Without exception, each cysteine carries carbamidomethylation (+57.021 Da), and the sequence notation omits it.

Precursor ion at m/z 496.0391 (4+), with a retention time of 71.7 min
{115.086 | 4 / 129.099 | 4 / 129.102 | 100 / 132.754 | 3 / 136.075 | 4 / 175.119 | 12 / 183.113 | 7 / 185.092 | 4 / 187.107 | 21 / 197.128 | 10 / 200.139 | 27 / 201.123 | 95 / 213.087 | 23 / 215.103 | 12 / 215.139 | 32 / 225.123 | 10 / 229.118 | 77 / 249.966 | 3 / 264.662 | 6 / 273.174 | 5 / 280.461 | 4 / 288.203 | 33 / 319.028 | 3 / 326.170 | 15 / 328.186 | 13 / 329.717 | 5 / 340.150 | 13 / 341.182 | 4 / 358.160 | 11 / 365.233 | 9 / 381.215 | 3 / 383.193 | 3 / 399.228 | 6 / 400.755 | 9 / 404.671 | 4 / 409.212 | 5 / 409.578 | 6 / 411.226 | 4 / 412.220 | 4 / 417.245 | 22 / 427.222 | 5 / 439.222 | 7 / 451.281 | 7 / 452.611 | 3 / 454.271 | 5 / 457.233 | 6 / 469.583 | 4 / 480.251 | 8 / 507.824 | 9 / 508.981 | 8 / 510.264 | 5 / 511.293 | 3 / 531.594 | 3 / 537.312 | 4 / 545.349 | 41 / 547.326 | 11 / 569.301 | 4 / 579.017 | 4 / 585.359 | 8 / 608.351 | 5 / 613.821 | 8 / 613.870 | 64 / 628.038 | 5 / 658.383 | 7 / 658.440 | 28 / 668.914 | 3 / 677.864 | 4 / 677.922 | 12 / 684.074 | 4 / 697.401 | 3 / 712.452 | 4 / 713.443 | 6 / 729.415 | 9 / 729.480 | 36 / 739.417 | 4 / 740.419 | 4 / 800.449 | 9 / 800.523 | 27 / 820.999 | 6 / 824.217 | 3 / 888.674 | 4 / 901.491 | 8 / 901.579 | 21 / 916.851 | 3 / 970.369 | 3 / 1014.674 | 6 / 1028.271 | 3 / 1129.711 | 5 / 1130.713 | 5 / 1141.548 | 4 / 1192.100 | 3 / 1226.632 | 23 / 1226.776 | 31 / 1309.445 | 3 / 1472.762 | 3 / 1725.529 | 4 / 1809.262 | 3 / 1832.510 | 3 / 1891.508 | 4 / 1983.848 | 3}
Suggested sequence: VELDVAKPDLTAALKEIR
Match confidence: confident
Could also be: nothing close
Molecular formula: C88H153N23O28; Share of listed intensity explained: 47%; Taxon: Homo sapiens; Observed mass: 1980.127 Da; Order taken from the database: P8-D9
Assignments:
175.12,y1
201.12,a2
229.12,b2
264.66,y4-NH3++
273.17,y4++
288.20,y2
329.72,y5++
341.18,internal KPD
365.23,y6++
399.23,y3-H2O
400.76,y7++
409.58,y11+++
412.22,internal AKPD
417.25,y3
427.22,internal PDLT
439.22,b4-H2O
451.28,y8++
454.27,internal KPDL
457.23,b4
507.82,y9++
508.98,y14+++
545.35,y4
547.33,y15+++
569.30,internal PDLTAA
613.87,y11++
628.04,y17+++
658.44,y5
668.91,y12-H2O++
677.92,y12++
712.45,y6-NH3
713.44,y13++
729.48,y6

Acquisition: Organism: Homo sapiens. Conditions of this sample: clinical group: histologically normal; time: adult; material: frontal cortex; extract: basic reversed-phase peptide fractionation; method: basic reversed-phase fractionation, LTQ Orbitrap Elite; fraction: 14. Note that fragmentation was by HCD.